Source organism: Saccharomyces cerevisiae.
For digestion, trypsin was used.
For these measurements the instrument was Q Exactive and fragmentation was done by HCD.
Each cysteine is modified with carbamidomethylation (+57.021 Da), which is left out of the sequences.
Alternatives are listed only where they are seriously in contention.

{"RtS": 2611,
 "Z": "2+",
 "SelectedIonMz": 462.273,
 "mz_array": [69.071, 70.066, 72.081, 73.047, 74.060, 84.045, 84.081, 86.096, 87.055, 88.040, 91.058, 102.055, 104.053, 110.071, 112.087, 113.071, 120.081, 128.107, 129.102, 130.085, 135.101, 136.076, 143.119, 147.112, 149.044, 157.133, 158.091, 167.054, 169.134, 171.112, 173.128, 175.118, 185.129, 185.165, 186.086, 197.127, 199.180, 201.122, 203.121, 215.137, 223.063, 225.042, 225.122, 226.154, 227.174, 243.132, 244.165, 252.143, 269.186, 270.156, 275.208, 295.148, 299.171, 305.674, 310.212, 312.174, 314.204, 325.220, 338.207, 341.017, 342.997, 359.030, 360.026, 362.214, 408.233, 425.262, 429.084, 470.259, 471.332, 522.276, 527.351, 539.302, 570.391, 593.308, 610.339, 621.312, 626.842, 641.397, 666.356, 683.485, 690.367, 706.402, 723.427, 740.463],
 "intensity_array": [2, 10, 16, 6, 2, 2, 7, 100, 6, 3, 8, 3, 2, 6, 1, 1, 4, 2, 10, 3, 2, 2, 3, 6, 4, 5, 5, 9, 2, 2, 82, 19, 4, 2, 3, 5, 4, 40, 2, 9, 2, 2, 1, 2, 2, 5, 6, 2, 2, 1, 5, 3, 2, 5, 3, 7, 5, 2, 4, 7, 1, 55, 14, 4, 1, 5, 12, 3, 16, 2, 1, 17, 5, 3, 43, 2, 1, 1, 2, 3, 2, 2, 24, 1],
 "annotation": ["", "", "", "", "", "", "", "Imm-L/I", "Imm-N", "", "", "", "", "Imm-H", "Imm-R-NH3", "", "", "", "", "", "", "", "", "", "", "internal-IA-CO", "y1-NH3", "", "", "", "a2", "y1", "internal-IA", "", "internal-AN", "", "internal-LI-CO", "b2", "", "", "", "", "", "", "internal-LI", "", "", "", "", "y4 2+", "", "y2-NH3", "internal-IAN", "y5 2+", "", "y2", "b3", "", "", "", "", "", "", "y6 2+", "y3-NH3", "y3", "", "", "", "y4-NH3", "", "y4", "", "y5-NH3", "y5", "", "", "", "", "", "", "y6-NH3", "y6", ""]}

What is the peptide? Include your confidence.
{"SLIANIHR": 0.99}

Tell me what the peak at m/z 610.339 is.
mz=610.339; ion=y5; description=the last 5 residues (ANIHR), charge 1+